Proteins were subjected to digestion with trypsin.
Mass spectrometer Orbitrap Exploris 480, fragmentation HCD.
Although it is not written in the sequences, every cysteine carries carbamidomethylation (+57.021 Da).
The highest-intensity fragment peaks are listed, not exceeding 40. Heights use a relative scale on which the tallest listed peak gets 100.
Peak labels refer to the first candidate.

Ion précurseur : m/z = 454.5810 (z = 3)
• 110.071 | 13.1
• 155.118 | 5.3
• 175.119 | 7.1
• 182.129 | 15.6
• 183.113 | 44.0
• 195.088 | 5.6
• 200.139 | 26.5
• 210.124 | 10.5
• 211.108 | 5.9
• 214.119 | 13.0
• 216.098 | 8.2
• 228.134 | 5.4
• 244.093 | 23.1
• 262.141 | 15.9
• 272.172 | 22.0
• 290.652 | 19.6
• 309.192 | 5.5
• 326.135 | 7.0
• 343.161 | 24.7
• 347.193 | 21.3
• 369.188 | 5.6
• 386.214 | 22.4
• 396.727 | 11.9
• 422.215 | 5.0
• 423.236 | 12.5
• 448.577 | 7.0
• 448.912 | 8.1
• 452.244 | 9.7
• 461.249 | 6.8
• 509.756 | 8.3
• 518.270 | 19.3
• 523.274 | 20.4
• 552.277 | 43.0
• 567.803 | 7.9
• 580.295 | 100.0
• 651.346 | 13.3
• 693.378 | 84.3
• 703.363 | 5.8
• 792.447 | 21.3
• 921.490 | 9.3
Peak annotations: 175.119 -> y1, 272.172 -> y2, 386.214 -> y3, 523.274 -> y4, 262.141 -> y4++, 580.295 -> y5, 290.652 -> y5++, 693.378 -> y6, 347.193 -> y6++, 792.447 -> y7, 396.727 -> y7++, 921.490 -> y8, 461.249 -> y8++, 518.270 -> y9++, 567.803 -> y10++, 228.134 -> b2, 369.188 -> y3-NH3, 452.244 -> y8-H2O++, 509.756 -> y9-NH3++, 210.124 -> b2-H2O, 211.108 -> b2-NH3, 309.192 -> b3-H2O, 423.236 -> b4-H2O, 552.277 -> b5-H2O, 651.346 -> b6-H2O, 200.139 -> a2, 448.577 -> prec-H2O+++, 195.088 -> internal GH, 214.119 -> internal VN, 216.098 -> internal NE-CO, 244.093 -> internal NE, 343.161 -> internal VNE, 422.215 -> internal LGHN, 110.071 -> Imm-H, 448.912 -> prec-H2O+++ 13C
Likeliest peptide: QVVNEVLGHNPR, secure
Elemental formula: C58H96N20O18
Monoisotopic mass: 1360.7211 Da
Precursor error: +0.0 ppm
Share of listed intensity explained: 89%
Bonds covered: 10 of 11
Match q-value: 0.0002